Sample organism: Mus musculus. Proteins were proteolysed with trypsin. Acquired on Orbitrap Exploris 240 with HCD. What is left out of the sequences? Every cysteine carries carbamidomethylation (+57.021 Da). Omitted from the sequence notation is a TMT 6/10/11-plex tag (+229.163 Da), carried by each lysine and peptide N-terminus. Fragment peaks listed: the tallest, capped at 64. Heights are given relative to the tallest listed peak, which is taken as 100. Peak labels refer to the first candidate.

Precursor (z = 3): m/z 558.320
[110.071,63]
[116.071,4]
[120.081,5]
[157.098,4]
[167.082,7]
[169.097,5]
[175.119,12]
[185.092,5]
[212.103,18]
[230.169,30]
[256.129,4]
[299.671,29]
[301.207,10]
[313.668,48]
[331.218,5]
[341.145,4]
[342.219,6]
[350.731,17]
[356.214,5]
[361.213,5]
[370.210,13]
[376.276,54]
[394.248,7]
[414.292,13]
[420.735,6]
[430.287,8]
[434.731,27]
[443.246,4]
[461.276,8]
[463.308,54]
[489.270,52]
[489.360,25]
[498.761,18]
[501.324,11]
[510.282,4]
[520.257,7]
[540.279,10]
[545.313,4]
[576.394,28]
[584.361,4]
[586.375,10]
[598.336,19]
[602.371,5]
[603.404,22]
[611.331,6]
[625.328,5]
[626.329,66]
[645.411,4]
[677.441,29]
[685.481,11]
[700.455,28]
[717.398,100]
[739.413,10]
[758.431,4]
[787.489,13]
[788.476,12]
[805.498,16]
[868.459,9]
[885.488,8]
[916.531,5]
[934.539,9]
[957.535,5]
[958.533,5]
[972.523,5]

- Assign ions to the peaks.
  376.28 [y1] | 463.31 [y2] | 576.39 [y3] | 677.44 [y4] | 805.50 [y5] | 934.54 [y6] | 361.21 [b1] | 489.27 [b2] | 626.33 [b3] | 313.67 [b3^2] | 739.41 [b4] | 370.21 [b4^2] | 868.46 [b5] | 434.73 [b5^2] | 498.76 [b6^2] | 787.49 [y5-H2O] | 788.48 [y5-NH3] | 394.25 [y5-H2O^2] | 916.53 [y6-H2O] | 540.28 [b7-H2O^2] | 461.28 [a2] | 598.34 [a3] | 110.07 [Imm-H] | 230.17 [tag ion]

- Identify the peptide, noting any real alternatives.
  #1 MQHLEQTLSK, confident, 99%

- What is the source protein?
  Alpha-1-antitrypsin 1-1 (Serpina1a, P07758), residues 278 to 287; number of other genes with the same peptide: 2.

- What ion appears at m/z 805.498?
  That's y5 at m/z 805.498, in other words the last 5 residues (QTLSK), charge 1+.

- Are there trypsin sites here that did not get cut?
  No, none.